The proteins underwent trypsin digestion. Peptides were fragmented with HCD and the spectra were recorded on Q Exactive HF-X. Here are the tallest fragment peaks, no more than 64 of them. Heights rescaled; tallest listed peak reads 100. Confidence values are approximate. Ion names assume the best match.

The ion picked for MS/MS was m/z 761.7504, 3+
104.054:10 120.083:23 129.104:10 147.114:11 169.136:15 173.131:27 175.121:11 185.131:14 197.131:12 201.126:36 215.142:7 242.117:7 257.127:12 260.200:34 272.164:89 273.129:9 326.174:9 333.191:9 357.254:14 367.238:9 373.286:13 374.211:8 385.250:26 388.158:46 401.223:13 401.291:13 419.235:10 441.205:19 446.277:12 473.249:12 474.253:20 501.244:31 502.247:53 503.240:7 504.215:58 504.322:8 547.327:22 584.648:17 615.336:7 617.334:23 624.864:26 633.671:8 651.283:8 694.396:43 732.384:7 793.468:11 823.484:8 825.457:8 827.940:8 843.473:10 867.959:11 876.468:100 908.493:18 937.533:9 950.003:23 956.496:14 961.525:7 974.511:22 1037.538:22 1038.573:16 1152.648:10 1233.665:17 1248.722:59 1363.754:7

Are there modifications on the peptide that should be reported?
None to report.

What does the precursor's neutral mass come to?
2282.229 Da, the result of (m/z minus 1.00728) times 3.

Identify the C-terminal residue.
Arginine, symbol R.

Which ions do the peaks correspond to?
y1 at 175.121 | y3 at 401.291 | y7 at 823.484 | y8 at 937.533 | y9 at 1038.573 | y11 at 1248.722 | y11(2+) at 624.864 | y12 at 1363.754 | y15(2+) at 827.940 | y16(2+) at 876.468 | y17(2+) at 950.003 | b2 at 201.126 | b3 at 272.164 | b4 at 385.250 | y16-NH3(2+) at 867.959 | b4-H2O at 367.238 | a2 at 173.131 | a4 at 357.254 | internal-PGS at 242.117 | internal-DPL at 326.174 | internal-FDPL at 473.249 | internal-PGSFD at 504.215 | imm. F at 120.083

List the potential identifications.
* SIALFPGSFDPLTNGHLDIIR: almost certain, 99%